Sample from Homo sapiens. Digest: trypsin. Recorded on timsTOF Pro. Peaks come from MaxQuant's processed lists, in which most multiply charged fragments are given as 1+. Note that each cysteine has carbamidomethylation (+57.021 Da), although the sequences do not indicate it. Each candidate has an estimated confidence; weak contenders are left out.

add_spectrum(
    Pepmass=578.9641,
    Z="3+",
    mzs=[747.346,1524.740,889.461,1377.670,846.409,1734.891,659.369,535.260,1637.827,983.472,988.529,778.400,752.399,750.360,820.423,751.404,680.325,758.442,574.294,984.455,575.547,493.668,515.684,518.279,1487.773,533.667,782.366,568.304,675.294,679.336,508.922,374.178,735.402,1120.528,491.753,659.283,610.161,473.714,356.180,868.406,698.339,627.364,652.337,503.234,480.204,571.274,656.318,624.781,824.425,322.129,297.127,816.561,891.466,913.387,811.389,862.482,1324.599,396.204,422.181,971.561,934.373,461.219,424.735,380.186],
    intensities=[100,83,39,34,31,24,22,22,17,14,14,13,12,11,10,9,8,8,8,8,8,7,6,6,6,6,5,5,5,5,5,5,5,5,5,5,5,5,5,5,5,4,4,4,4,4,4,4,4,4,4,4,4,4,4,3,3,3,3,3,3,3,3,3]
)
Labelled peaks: y6^2 374.178, y3 422.181, y4 535.260, y12-18^2 680.325, y6 747.346, b7 752.399, y7 846.409, b8 889.461, y8 983.472, b9 988.529, y9 1120.528, y12 1377.670, y13 1524.740, y14 1637.827
First choice: PIFGSLHHVPDLSCR
Confidence: confident
Modifications: only the fixed ones | Chemical formula: C77H119N23O21S | Matched intensity: 56% | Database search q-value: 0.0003 | Order not fixed by the main ion series: G4-L6, P10-D11, S13-R15